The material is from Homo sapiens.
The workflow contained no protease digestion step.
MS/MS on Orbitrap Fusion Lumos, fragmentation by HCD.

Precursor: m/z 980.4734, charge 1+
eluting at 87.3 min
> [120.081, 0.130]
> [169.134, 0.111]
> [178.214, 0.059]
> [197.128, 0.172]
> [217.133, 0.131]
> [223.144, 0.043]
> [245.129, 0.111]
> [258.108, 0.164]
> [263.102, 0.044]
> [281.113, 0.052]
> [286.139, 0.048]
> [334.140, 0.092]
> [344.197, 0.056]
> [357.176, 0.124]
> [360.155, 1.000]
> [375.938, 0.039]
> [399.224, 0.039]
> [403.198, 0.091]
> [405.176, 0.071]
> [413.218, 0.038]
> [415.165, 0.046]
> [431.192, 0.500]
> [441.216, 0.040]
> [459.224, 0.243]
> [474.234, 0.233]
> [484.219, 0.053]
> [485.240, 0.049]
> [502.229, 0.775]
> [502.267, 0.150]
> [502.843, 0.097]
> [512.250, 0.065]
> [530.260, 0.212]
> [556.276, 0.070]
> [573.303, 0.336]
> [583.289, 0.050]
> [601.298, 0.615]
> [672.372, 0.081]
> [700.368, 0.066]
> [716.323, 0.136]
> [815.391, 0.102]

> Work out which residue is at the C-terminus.
It is phenylalanine (F).

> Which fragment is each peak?
360.155  internal PFD
502.229  internal PFDAA
601.298  b6
431.192  internal PFDA
573.303  a6
459.224  b4
530.260  b5
197.128  b2
258.108  internal DAA
502.267  a5
120.081  F immonium
357.176  internal DAAV
169.134  a2
815.391  b8
334.140  internal FDA
672.372  a7
405.176  internal FDAA
700.368  b7
512.250  b5-H2O
344.197  b3
281.113  y2
583.289  b6-H2O
286.139  internal AVD
263.102  y2-H2O
441.216  b4-H2O

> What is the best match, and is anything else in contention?
* VPFDAAVDF (99%)